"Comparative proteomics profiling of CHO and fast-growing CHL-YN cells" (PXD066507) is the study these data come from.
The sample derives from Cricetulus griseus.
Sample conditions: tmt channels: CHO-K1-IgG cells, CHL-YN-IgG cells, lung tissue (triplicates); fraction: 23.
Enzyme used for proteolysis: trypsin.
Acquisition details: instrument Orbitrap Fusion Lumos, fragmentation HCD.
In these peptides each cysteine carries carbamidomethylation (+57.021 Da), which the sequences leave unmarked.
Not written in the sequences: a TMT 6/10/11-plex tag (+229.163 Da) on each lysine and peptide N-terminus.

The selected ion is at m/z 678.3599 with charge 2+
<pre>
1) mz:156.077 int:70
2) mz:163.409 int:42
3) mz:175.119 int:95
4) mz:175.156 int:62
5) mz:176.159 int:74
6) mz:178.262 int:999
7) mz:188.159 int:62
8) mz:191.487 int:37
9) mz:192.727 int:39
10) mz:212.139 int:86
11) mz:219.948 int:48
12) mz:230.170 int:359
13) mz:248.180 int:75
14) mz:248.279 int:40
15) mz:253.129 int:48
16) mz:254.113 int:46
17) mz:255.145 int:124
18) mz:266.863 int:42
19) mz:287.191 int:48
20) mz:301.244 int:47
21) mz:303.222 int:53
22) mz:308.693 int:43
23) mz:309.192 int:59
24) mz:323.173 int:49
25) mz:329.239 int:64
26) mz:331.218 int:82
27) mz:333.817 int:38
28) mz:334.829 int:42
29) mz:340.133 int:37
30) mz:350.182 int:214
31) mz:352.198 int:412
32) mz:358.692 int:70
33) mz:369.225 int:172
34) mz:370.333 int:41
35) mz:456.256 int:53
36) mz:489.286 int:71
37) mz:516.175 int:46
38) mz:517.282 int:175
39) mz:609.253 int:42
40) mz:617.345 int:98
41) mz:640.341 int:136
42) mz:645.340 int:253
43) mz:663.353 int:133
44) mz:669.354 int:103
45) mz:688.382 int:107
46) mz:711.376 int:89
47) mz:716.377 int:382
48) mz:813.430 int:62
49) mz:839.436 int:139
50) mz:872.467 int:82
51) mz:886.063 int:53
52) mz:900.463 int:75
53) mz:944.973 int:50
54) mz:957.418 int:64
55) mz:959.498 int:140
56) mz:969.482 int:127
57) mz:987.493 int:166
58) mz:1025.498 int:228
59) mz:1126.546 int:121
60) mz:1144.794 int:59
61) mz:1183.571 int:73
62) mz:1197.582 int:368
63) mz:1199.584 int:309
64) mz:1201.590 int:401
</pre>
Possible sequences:
- TGEQAPSSPPR	near certain, 99%
Mods: only the fixed ones; Precursor mass error: +0.6 ppm; Backbone bonds with an ion: 8 of 10; Stretches of unproven order: G2-E3
Fragment annotation: 352.198 = y3-NH3 | 716.377 = b5 | 230.170 = tag ion | 645.340 = b4 | 1025.498 = y10 | 517.282 = b3 | 369.225 = y3 | 987.493 = b8 | 959.498 = a8 | 839.436 = y8 | 640.341 = y6 | 969.482 = b8-H2O | 255.145 = y2-NH3 | 688.382 = a5 | 669.354 = prec-H2O^2 | 617.345 = a4 | 175.119 = y1 | 711.376 = y7 | 872.467 = a7 | 331.218 = b1 | 900.463 = b7 | 489.286 = a3 | 813.430 = b6 | 303.222 = a1 | 456.256 = y4